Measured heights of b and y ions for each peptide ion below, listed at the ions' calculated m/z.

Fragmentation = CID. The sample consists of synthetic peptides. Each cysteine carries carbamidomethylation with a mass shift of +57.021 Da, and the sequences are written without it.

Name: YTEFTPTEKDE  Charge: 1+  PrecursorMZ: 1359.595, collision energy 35
391.182 (2%) "y3" | 394.161 (1%) "b3" | 520.225 (4%) "y4" | 541.229 (1%) "b4" | 621.273 (3%) "y5"
642.277 (3%) "b5" | 718.325 (100%) "y6" | 739.330 (1%) "b6" | 819.373 (24%) "y7" | 840.377 (2%) "b7"
966.441 (18%) "y8" | 969.420 (9%) "b8" | 1095.484 (14%) "y9" | 1097.515 (7%) "b9" | 1196.532 (4%) "y10"
1212.542 (52%) "b10"

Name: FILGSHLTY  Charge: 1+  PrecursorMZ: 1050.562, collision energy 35
374.244 (1%) "b3" | 396.213 (1%) "y3" | 431.265 (1%) "b4" | 518.297 (2%) "b5" | 533.272 (9%) "y4"
620.304 (3%) "y5" | 655.356 (40%) "b6" | 677.325 (12%) "y6" | 768.440 (100%) "b7" | 790.409 (24%) "y7"
869.488 (73%) "b8" | 903.493 (1%) "y8"

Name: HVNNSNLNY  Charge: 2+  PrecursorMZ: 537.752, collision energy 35
182.081 (31%) "y1" | 233.114 (1%) "b4²⁺" | 237.135 (4%) "b2" | 276.630 (1%) "b5²⁺" | 296.124 (49%) "y2"
333.651 (5%) "b6²⁺" | 351.178 (2%) "b3" | 390.193 (53%) "b7²⁺" | 409.208 (14%) "y3" | 447.215 (73%) "b8²⁺"
465.220 (9%) "b4" | 523.251 (6%) "y4" | 552.253 (9%) "b5" | 610.283 (4%) "y5" | 666.295 (46%) "b6"
724.326 (1%) "y6" | 779.379 (100%) "b7" | 838.369 (1%) "y7" | 893.422 (86%) "b8" | 937.437 (1%) "y8"

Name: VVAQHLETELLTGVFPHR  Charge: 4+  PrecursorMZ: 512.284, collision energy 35
175.119 (1%) "y1" | 186.105 (1%) "y4³⁺" | 199.144 (5%) "b2" | 205.119 (1%) "y3²⁺" | 219.127 (1%) "y5³⁺"
238.134 (1%) "y6³⁺" | 268.153 (1%) "b5²⁺" | 270.181 (1%) "b3" | 271.817 (1%) "y7³⁺" | 278.653 (1%) "y4²⁺"
312.178 (1%) "y2" | 328.187 (1%) "y5²⁺" | 347.206 (1%) "y9³⁺" | 356.698 (2%) "y6²⁺" | 389.216 (1%) "b7²⁺"
390.221 (1%) "y10³⁺" | 398.240 (1%) "b4" | 407.222 (4%) "y7²⁺" | 409.231 (5%) "y3" | 423.903 (1%) "y11³⁺"
439.740 (1%) "b8²⁺" | 463.764 (2%) "y8²⁺" | 466.917 (1%) "y12³⁺" | 504.261 (1%) "b9²⁺" | 504.612 (1%) "y13³⁺"
520.306 (1%) "y9²⁺" | 535.299 (1%) "b5" | 550.298 (1%) "y14³⁺" | 556.299 (3%) "y4" | 560.803 (2%) "b10²⁺"
584.827 (1%) "y10²⁺" | 592.985 (1%) "y15³⁺" | 616.664 (100%) "y16³⁺" | 624.672 (1%) "b17³⁺" | 635.351 (2%) "y11²⁺"
648.383 (1%) "b6" | 649.686 (10%) "y17³⁺" | 655.367 (1%) "y5" | 696.380 (1%) "b13²⁺" | 699.872 (1%) "y12²⁺"
712.389 (2%) "y6" | 745.914 (1%) "b14²⁺" | 756.414 (1%) "y13²⁺" | 777.425 (1%) "b7" | 813.437 (1%) "y7"
819.448 (1%) "b15²⁺" | 824.944 (1%) "y14²⁺" | 878.473 (1%) "b8" | 924.492 (1%) "y16²⁺" | 926.521 (1%) "y8"
936.504 (1%) "b17²⁺" | 1007.516 (1%) "b9" | 1120.600 (1%) "b10"

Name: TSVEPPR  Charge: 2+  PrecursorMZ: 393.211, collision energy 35
175.119 (2%) "y1" | 189.087 (42%) "b2" | 249.637 (1%) "y4²⁺" | 272.172 (2%) "y2" | 288.155 (15%) "b3"
299.171 (73%) "y5²⁺" | 342.687 (6%) "y6²⁺" | 369.224 (98%) "y3" | 417.198 (42%) "b4" | 498.267 (91%) "y4"
514.251 (1%) "b5" | 597.336 (100%) "y5" | 611.304 (1%) "b6" | 684.367 (3%) "y6"